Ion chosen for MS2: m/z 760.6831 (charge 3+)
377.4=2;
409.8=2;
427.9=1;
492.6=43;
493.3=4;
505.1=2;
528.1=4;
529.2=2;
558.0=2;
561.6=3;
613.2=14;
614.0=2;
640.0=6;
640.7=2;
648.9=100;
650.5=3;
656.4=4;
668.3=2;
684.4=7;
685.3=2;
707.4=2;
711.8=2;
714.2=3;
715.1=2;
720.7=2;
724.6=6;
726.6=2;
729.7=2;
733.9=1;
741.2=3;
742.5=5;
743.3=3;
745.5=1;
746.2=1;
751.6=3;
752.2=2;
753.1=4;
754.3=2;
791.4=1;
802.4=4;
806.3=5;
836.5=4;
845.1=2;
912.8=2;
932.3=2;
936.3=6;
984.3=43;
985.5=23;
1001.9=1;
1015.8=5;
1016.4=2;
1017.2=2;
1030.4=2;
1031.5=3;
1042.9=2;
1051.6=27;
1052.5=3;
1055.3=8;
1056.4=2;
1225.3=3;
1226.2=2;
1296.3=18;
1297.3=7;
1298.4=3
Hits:
1) [TMT6plex]-QGPQLTDQQAPPHQDC[Carbamidomethyl]AC[Carbamidomethyl], almost certain
Mods: a TMT 6/10/11-plex tag on the N-terminus, carbamidomethylation on C16 and carbamidomethylation on C18
Bonds covered: 5 of 17
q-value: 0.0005
Protein: Ras-related protein Rab-3A (Rab3a, P63011)
Location: 203-220
Taxon: Mus musculus
Measured neutral mass: 2279.027 Da
Order taken from the database: Q1-L5, T6-Q9, P11-C16
Peak identities: 984.3: y8; 492.6: y8++; 1055.3: y9; 528.1: y9++; 753.1: b5; 1225.3: b9; 613.2: b9++; 1296.3: b10; 648.9: b10++; 1015.8: b16++; 1051.6: b17++; 754.3: b5 isotope; 1056.4: y9 isotope; 1226.2: b9 isotope; 1297.3: b10 isotope

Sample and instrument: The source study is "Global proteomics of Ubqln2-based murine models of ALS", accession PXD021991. The study covers Homo sapiens and Mus musculus. Experimental condition: material: hippocampus; tmt channels: Ubqln2 knockout and wild type littermates mixed; method: TMT10-plex SPS-MS3, Orbitrap Fusion; fraction: 6. The proteins had been digested by trypsin. Peptide fragmentation: CID. Expect fragment mass errors of up to 0.5 m/z.